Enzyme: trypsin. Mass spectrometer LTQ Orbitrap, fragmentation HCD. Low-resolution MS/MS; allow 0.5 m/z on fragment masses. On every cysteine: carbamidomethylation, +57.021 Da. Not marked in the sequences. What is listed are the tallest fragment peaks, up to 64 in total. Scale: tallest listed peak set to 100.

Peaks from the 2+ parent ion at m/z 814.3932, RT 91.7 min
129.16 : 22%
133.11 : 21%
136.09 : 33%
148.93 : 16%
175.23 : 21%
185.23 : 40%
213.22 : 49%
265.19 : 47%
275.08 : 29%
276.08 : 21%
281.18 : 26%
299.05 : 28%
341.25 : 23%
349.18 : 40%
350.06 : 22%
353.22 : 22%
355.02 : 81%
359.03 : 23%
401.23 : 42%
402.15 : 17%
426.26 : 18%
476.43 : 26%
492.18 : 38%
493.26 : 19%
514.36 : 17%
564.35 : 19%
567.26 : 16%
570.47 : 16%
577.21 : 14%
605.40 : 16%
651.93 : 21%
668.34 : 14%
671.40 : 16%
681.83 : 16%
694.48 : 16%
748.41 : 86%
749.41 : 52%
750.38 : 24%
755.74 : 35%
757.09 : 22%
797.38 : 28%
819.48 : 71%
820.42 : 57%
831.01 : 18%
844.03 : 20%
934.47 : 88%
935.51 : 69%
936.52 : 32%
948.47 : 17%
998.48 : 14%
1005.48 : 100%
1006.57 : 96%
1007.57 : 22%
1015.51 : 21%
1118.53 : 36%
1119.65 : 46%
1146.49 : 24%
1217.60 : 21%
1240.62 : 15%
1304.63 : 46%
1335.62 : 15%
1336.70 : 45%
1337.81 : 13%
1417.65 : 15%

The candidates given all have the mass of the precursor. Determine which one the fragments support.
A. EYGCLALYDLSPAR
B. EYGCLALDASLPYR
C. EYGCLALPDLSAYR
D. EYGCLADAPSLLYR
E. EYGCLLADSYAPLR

The peptide is EYGCLADAPSLLYR (D).

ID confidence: 99%
Peak labels: 136.09 [immonium Y] | 175.23 [y1] | 265.19 [a2] | 275.08 [b2-H2O] | 492.18 [b4-H2O] | 564.35 [y4] | 668.34 [y12²⁺] | 748.41 [y6] | 749.41 [y6 13C] | 819.48 [y7] | 934.47 [y8] | 1005.48 [y9] | 1118.53 [y10] | 1335.62 [y12]